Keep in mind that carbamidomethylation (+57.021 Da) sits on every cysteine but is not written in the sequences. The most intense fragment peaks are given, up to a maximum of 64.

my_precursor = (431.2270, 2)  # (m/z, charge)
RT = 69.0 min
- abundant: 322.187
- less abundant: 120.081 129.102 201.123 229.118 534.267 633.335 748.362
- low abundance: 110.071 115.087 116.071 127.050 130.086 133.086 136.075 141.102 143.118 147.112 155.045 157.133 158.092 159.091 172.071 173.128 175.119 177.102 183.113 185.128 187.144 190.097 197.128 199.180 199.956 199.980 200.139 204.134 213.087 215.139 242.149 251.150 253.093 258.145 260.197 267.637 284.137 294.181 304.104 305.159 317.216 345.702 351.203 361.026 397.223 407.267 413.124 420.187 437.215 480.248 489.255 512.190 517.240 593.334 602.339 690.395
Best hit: IDVPDFR (99%)
Mods: none
Calculated mass: 860.4392 Da
Mass error: +0.3 ppm
Source protein: Integral membrane protein 2 (GEV33_005696, A0A8J6HLY7)
Organism: Tenebrio molitor
Precursor neutral mass: 860.439 Da
Order taken from the database: none
Interpreted peaks: y1+ 175.119, y2+ 322.187, y3+ 437.215, y4+ 534.267, y4++ 267.637, y5+ 633.335, y6+ 748.362, b2+ 229.118, y1-NH3+ 158.092, y2-NH3+ 305.159, y3-NH3+ 420.187, y4-NH3+ 517.240, a2+ 201.123, int VP 197.128, int PD 213.087, imm(F) 120.081

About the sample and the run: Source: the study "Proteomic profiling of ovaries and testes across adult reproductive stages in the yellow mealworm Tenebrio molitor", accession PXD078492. Sample organism: Tenebrio molitor. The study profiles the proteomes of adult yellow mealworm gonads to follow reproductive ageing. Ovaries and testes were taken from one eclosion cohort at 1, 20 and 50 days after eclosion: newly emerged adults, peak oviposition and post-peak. Sample details: material: ovary; time: 1 days post-eclosion. The proteins had been digested by trypsin. Acquisition: HCD on Q Exactive HF.